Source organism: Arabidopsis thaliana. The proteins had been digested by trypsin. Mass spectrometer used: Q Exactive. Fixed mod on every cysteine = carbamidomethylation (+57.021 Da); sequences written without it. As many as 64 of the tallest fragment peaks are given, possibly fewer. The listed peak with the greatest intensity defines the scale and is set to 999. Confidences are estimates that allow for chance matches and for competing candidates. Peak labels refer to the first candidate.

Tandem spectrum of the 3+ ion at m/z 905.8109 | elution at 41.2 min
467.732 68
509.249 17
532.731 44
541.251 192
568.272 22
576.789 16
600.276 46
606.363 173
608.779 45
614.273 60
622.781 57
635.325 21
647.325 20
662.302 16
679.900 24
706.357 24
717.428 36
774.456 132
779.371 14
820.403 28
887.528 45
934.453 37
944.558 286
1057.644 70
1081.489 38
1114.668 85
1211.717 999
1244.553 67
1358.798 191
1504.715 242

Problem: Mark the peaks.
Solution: y(7) = 717.428; y(8) +G = 774.456; y(9) +L = 887.528; y(10) +G = 944.558; y(11) +I = 1057.644; y(12) +G = 1114.668; y(13) +P = 1211.717; y(13)++ = 606.363; y(14) +F = 1358.798; y(14)++ = 679.900; b(6) = 635.325; b(7) +A = 706.357; b(8) +N = 820.403; b(9) +N = 934.453; b(9)++ = 467.732; b(10) +M[+15.9949] = 1081.489; b(10)++ = 541.251; b(11) +Y = 1244.553; b(11)++ = 622.781; b(13) +LF = 1504.715; b(10)-NH3++ = 532.731; b(11)-NH3++ = 614.273

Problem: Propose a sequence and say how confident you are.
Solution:
1) VGHVNQANNM[+15.9949]YLFPGIGLGTLLSGAR, 0.99

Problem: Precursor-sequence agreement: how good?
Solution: The calculated m/z comes out at 905.8060, for an error of +5.4 ppm.